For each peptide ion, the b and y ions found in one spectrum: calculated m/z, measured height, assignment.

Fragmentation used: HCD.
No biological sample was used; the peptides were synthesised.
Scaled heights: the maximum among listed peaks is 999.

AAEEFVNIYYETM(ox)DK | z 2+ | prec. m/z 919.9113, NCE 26
143.0815 310 b2
147.1128 20 y1
262.1397 60 y2
272.1241 320 b3
401.1667 400 b4
409.1751 120 y3
510.2228 350 y4
548.2351 420 b5
639.2654 280 y5
647.3035 230 b6
761.3464 110 b7
802.3287 470 y6
874.4305 210 b8
965.3921 999 y7
1037.4939 30 b9
1078.4762 260 y8
1192.5190 819 y9
1291.5875 390 y10
1438.6559 210 y11
1567.6985 70 y12

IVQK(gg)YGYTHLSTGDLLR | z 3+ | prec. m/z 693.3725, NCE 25
175.1190 70 y1
213.1598 440 b2
341.2183 170 b3
401.2871 130 y3
506.2827 160 y9++
556.8066 100 y10++
573.3355 70 y5
602.8091 100 b9++
638.3383 110 y11++
659.3511 90 b10++
666.8489 450 y12++
674.3832 200 y6
702.8671 50 b11++
746.4196 100 b5
748.3806 889 y13++
761.4152 549 y7
839.4152 50 b14++
869.4496 749 y14++
874.4993 280 y8
933.4789 999 y15++
983.0131 250 y16++
1011.5582 110 y9
1112.6058 40 y10
1332.6907 40 y12
1495.7540 50 y13

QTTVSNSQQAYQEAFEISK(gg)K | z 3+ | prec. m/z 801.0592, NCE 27
147.1128 150 y1
230.1135 310 b2
331.1612 100 b3
389.2507 170 y2
430.2296 80 b4
476.2827 749 y3
533.2824 60 y8++
589.3668 500 y4
597.3117 140 y9++
678.8433 150 y10++
718.4094 589 y5
778.3912 90 y12++
842.4205 130 y13++
846.3952 100 b8
865.4778 999 y6
885.9365 220 y14++
936.5149 939 y7
942.9579 300 y15++
974.4537 60 b9
986.4739 959 y16++
1036.0082 240 y17++
1045.4908 210 b10
1065.5575 849 y8
1086.5320 320 y18++
1193.6161 539 y9
1208.5542 70 b11
1356.6794 440 y10
1427.7166 300 y11
1555.7751 130 y12